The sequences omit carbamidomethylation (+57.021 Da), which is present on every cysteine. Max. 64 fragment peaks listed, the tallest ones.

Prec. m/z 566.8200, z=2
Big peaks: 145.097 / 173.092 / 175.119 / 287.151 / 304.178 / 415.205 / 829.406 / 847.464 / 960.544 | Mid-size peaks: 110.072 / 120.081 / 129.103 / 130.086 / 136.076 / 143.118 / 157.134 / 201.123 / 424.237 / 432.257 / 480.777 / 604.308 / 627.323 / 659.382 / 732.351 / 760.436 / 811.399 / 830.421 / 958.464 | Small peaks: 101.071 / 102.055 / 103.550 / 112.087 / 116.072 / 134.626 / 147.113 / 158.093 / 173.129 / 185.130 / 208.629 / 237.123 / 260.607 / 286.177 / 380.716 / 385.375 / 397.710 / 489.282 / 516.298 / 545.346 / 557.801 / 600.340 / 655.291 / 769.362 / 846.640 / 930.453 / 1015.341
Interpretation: TAISTNIKER (0.99)
Mass error: +0.6 ppm; Cleavages seen: 8 of 9; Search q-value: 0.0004; Protein's organism: Homo sapiens; Order not fixed by the main ion series: K8-E9
Fragment annotation:
* 102.055 = imm(E)
* 112.087 = imm(R-NH3)
* 145.097 = a2
* 157.134 = internal AI-CO
* 158.093 = y1-NH3
* 173.092 = b2
* 173.129 = internal IS-CO
* 175.119 = y1
* 185.130 = internal AI
* 201.123 = internal IS
* 286.177 = b3
* 380.716 = y6 2+
* 424.237 = y7 2+
* 432.257 = y3
* 480.777 = y8 2+
* 516.298 = y9 2+
* 545.346 = y4
* 659.382 = y5
* 760.436 = y6
* 847.464 = y7
* 960.544 = y8

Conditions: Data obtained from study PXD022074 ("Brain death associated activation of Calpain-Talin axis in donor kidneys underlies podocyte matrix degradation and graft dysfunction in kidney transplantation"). The sample derives from Homo sapiens. The sample: run type: fraction series; material: kidney cortex biopsy, pooled; fraction: gel slice 06. enzyme=trypsin. Source instrument: Q Exactive HF.